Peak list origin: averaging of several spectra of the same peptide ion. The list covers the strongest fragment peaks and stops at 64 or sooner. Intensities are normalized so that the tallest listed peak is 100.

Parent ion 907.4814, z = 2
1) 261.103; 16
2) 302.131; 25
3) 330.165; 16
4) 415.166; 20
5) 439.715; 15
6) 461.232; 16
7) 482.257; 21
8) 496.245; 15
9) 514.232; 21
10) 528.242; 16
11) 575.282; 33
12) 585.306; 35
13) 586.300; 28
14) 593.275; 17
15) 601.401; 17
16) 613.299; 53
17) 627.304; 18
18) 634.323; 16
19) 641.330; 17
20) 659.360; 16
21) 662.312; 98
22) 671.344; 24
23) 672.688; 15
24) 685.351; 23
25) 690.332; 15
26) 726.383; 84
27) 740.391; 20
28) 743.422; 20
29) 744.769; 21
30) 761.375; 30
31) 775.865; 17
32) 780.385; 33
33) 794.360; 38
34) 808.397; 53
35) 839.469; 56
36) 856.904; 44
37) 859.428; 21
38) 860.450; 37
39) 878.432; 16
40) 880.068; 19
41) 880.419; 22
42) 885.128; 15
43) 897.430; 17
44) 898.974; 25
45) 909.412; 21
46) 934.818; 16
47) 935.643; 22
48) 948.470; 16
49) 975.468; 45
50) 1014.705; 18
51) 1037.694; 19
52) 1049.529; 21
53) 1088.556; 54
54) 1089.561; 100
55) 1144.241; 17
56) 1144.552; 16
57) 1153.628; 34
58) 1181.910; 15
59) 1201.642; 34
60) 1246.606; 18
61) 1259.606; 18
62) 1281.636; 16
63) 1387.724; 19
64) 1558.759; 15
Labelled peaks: {"461.232": "y4", "575.282": "y5", "662.312": "y6", "761.375": "y7", "860.450": "y8", "975.468": "y9", "1088.556": "y10", "1201.642": "y11", "1387.724": "y12", "1558.759": "y15", "808.397": "y16^2+", "613.299": "b7", "726.383": "b8", "839.469": "b9", "685.351": "y12-H2O^2+", "585.306": "a7", "898.974": "p-NH3^2+", "586.300": "a7 M+1"}
First choice: VVGGGGWILDVVSNATNR
Probability correct: 99%
Other contenders: none found
PTMs: none | Explained intensity: 43% | Cleavages seen: 11 of 17 | Stretches of unproven order: A15-R18

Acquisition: Taxon: Zea mays. The technique used to fragment the peptides was CID.